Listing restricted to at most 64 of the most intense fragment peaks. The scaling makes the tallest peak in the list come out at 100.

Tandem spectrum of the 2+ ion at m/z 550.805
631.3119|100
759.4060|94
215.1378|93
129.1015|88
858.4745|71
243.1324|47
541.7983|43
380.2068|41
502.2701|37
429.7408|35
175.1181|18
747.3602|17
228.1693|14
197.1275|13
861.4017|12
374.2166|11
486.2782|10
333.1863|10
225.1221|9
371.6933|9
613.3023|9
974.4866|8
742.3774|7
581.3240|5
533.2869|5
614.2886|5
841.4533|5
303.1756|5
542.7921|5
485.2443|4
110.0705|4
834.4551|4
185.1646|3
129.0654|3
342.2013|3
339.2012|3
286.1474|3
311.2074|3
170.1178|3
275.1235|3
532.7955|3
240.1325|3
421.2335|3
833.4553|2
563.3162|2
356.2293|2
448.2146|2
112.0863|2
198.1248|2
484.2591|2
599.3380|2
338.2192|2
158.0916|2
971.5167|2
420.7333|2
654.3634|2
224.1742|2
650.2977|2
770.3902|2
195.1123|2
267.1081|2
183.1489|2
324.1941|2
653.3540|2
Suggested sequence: EIVKEQAQR
Conf.: 0.99
Modified residues: none
Elemental formula: C46H81N15O16
Theoretical neutral mass: 1099.5986 Da
Matched intensity: 76%
Neutral mass: 1099.595 Da
Order taken from the database: none
Fragment assignments:
112.09	Imm-R-NH3
158.09	y1-NH3
175.12	y1
215.14	a2
225.12	b2-H2O
228.17	int(VK)
243.13	b2
286.15	y2-NH3
303.18	y2
342.20	b3
371.69	y6-NH3++
374.22	y3
380.21	y6++
420.73	y7-H2O++
429.74	y7++
484.26	y4-H2O
485.24	y4-NH3
486.28	y8++
502.27	y4
541.80	precursor-H2O++
581.32	b5-H2O
599.34	b5
613.30	y5-H2O
614.29	y5-NH3
631.31	y5
742.38	y6-NH3
759.41	y6
841.45	y7-NH3
858.47	y7

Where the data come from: Enzyme used for proteolysis: trypsin. Instrument: Orbitrap Exploris 480 (fragmentation by HCD).